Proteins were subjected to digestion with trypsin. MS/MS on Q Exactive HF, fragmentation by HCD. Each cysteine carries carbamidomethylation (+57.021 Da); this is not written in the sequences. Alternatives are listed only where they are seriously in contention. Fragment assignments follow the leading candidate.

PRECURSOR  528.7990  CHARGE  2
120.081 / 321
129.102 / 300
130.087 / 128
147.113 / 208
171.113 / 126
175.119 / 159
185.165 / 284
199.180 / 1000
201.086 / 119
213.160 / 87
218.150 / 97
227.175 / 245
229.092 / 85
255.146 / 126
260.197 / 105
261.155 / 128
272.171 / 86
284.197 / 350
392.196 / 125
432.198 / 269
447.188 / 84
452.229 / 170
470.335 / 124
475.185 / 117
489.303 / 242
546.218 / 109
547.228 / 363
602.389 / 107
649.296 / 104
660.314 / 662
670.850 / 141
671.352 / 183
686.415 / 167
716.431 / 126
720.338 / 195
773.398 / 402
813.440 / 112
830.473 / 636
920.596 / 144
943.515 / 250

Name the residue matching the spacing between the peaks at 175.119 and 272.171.
Observed 97.052, residue mass 97.053, matched to proline (P).

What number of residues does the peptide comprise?
Peptide length = 9 residues.

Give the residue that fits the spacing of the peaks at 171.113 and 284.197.
The spacing of 113.084 matches leucine or isoleucine (L/I), whose residue mass is 113.084.

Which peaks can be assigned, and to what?
175.119 → y1 +R
272.171 → y2 +P
432.198 → y3 +C
547.228 → y4 +D
660.314 → y5 +L
773.398 → y6 +L
171.113 → b2 +LG
284.197 → b3 +L
255.146 → y2-17

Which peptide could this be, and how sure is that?
* LGLLLDCPR (prob. 0.99)

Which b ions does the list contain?
b2 and b3.

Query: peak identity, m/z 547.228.
Ion: y4. m/z: 547.228. Corresponds to the last 4 residues (DCPR), charge 1+.